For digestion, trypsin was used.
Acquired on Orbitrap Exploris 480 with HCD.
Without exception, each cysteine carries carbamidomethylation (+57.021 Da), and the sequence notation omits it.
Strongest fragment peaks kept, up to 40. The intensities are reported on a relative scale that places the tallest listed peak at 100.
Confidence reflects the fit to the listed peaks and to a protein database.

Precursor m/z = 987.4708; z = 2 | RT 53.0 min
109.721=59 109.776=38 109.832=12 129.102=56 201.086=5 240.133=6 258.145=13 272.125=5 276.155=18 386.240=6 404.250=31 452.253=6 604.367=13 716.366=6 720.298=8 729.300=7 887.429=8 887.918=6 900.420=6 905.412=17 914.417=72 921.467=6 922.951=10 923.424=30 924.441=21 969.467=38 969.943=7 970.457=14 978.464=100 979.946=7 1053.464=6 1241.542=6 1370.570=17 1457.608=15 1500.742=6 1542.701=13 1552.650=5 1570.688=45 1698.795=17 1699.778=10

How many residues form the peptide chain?
Length: 17 residues.

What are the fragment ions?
{"y1-H2O": 129.10, "b2": 201.09, "y2-H2O": 258.15, "b3": 272.13, "y2": 276.16, "y3-H2O": 386.24, "y3": 404.25, "y5": 604.37, "b13-H2O^2": 720.30, "b13^2": 729.30, "y15^2": 887.43, "b16-H2O^2": 905.41, "b16^2": 914.42, "y8": 921.47, "y16^2": 922.95, "parent-H2O^2": 978.46, "b9": 1053.46, "b11": 1241.54, "b12": 1370.57, "b13": 1457.61, "y12": 1500.74, "a14": 1542.70, "b14": 1570.69, "b15": 1698.80}

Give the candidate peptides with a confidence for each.
EAATTYMREGMESIKEK (prob. 0.99)

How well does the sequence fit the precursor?
Calculated m/z: 987.4690; error: +1.8 ppm.

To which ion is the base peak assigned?
That peak, m/z 978.464, is parent-H2O^2: the whole peptide after loss of water.

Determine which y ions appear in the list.
y2, y3, y5, y8, y12, y15 and y16.